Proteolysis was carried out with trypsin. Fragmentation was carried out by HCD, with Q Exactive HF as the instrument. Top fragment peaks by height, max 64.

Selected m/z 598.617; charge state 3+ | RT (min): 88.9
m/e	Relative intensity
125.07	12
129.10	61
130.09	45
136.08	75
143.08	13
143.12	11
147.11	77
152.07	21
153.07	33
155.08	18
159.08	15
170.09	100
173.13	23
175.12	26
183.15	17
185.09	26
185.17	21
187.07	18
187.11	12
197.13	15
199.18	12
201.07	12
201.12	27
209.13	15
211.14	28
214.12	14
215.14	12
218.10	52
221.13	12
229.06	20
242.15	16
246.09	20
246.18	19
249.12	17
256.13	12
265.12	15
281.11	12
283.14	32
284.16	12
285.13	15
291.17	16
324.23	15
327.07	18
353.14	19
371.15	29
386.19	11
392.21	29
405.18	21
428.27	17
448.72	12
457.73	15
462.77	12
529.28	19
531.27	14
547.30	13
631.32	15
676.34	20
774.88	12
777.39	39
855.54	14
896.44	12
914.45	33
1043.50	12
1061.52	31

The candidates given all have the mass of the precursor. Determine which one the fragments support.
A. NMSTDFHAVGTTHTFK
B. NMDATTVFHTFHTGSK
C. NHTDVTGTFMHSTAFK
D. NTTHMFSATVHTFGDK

Answer: B
Matched b and y ions per candidate: 3 for A, 13 for B, 1 for C and 1 for D.

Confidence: 0.99
Annotated peaks:
147.11: y1
291.17: y3
392.21: y4
529.28: y5
676.34: y6
777.39: y7
914.45: y8
457.73: y8 2+
1061.52: y9
531.27: y9 2+
631.32: y11 2+
774.88: y14 2+
246.09: b2
129.10: y1-H2O
130.09: y1-NH3
256.13: y5-H2O 2+
896.44: y8-H2O
448.72: y8-H2O 2+
1043.50: y9-H2O
229.06: b2-NH3
218.10: a2
386.19: int FHT